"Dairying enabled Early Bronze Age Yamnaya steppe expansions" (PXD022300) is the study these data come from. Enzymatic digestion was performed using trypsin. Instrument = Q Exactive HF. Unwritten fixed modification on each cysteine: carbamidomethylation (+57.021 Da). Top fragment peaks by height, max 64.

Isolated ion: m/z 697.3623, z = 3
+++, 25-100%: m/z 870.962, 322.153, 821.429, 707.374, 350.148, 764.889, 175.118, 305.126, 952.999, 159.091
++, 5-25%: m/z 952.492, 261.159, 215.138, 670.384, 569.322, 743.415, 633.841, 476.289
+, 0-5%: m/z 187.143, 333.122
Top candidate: WYVLDFEGEPLRPLAQ(+0.98)R (probable)
Mods: deamidation on Q16
Intensity explained: 84%
Measured neutral mass: 2089.065 Da
Fragment matches: y15²⁺ 870.962, a2 322.153, y14²⁺ 821.429, y12²⁺ 707.374, b2 350.148, y13²⁺ 764.889, y1 175.118, y16²⁺ isotope 952.999, imm W 159.091, y16²⁺ 952.492, y10²⁺ 569.322, y11²⁺ 633.841, y8²⁺ 476.289